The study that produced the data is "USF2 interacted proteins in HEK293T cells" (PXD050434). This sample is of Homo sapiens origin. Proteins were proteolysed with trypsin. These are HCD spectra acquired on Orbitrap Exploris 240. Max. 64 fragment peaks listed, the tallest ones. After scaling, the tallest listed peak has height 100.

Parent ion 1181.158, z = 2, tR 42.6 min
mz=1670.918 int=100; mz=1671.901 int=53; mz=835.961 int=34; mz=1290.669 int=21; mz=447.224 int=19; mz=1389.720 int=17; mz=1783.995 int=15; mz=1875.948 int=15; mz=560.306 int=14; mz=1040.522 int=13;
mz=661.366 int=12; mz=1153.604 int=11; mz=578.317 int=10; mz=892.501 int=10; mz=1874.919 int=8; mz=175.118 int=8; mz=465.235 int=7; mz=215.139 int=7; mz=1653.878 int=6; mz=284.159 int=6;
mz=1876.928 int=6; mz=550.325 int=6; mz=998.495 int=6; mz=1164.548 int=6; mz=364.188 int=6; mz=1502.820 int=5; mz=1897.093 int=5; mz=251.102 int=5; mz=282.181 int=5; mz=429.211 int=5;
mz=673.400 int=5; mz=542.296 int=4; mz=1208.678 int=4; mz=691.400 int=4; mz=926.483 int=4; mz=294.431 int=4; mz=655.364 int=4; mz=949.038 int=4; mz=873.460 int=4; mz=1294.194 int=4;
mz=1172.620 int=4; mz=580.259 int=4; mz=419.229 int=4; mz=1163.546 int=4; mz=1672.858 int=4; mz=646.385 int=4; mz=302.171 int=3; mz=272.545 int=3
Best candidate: TLSYLLPAIVHINHQPFLER
ID confidence: very strong
Formula: C111H173N29O28
Calculated mass: 2360.3005 Da
Cleavages seen: 13 of 19
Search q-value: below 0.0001
Neutral mass: 2360.301 Da
Order not fixed by the main ion series: T1-L2, P7-A8, H14-Q15, P16-E19
Ions assigned: 175.118 [y1] | 215.139 [b2] | 251.102 [internal SY] | 282.181 [internal LPA] | 284.159 [b3-H2O] | 302.171 [b3] | 364.188 [internal LSY] | 447.224 [b4-H2O] | 465.235 [b4] | 550.325 [a5] | 560.306 [b5-H2O] | 578.317 [b5] | 661.366 [y5] | 673.400 [b6-H2O] | 691.400 [b6] | 835.961 [y14++] | 892.501 [y15++] | 926.483 [y7] | 949.038 [y16++] | 1040.522 [y8] | 1153.604 [y9] | 1290.669 [y10] | 1389.720 [y11] | 1502.820 [y12] | 1653.878 [y14-NH3] | 1670.918 [y14] | 1783.995 [y15] | 1897.093 [y16]